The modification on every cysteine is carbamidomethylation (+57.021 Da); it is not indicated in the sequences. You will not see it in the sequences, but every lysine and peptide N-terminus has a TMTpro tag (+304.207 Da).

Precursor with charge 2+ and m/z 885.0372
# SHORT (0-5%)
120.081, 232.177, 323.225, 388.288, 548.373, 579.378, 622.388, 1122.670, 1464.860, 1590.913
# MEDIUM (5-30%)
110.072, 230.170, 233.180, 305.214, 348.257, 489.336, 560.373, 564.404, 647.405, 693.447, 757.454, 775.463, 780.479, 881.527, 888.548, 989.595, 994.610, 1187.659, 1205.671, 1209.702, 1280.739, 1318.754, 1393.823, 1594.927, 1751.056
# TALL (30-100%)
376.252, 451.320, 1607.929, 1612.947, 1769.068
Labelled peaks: 1769.068 = p, 451.320 = y1, 376.252 = b1, 489.336 = b2, 560.373 = b3, 881.527 = y5, 564.404 = y2, 888.548 = b6, 775.463 = b5, 305.214 = cleaved tag, 780.479 = y4, 1209.702 = y8, 994.610 = y6, 1205.671 = b9, 647.405 = b4, 1280.739 = y9, 1318.754 = b10, 989.595 = b7, 1393.823 = y10, 693.447 = y3, 757.454 = b5-H2O, 348.257 = a1, 1187.659 = b9-H2O, 1122.670 = y7
Top candidate: ALASQLTSELK
Estimated confidence: 99%
Molecular formula: C66[13C]14H139N15[15N]4O24
Precursor mass error: +0.4 ppm
Bond coverage: 10 of 10
Protein: MTOR-associated protein MEAK7 (TLDC1, A0A9F3QSJ8)
Location: 170-180
Taxon: Python bivittatus
Precursor neutral mass: 1768.060 Da
Order taken from the database: none

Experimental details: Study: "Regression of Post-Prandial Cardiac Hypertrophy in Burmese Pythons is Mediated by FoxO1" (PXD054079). Species of origin: Python bivittatus. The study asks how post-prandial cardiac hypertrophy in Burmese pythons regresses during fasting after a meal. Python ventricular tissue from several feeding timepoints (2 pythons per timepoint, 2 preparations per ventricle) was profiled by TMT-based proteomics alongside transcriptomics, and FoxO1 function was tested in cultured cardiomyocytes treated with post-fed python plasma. Sample details: material: heart ventricle tissue; mixed: pooled feeding timepoints (TMT multiplex). Digestion was done with trypsin. Mass spectrometer used: Q Exactive HF-X. The peak lists were processed by MaxQuant, which moves fragments of known charge to their 1+ m/z.